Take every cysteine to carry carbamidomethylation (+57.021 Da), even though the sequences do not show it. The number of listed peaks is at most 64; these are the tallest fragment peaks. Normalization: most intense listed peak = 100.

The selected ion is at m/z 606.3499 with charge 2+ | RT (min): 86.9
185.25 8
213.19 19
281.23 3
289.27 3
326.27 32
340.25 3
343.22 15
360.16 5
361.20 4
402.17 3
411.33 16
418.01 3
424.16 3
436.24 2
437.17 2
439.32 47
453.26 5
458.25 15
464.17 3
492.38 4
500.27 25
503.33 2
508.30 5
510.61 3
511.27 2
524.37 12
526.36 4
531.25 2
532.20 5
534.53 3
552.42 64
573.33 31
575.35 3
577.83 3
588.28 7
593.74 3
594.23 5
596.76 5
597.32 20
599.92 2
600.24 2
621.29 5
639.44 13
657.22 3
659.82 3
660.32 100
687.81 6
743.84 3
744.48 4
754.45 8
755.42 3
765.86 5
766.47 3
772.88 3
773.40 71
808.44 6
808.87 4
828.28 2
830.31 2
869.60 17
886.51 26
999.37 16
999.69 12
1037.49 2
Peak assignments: y3 343.22, y4 458.25, y5 573.33, y6 660.32, y7 773.40, y8 886.51, y9 999.37, y9++ 500.27, b2 213.19, b3 326.27, b4 439.32, b5 552.42, b6 639.44, b7 754.45, b8 869.60, a2 185.25, a4 411.33, a5 524.37, p-H2O++ 597.32
Candidates:
  LVLLLSDDPAR (prob. 99%)
Modified residues: none
Error: -5.7 ppm
Matched intensity: 77%
From protein: Transmembrane protein (AB1Y20_016495, A0AB34ICJ6)
Protein's organism: Prymnesium parvum
Residues the ladder does not order: L1-V2, P9-R11

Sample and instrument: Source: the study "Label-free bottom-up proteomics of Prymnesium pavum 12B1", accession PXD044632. The specimen is from Prymnesium parvum. The sample: strain: 12B1; material: lyophilized cell pellet; extract: tryptic peptides (urea/SDS lysate). The protease used was trypsin. The mass spectrometer used was Orbitrap Fusion, with CID as the fragmentation method. Fragment tolerance: 0.5 m/z.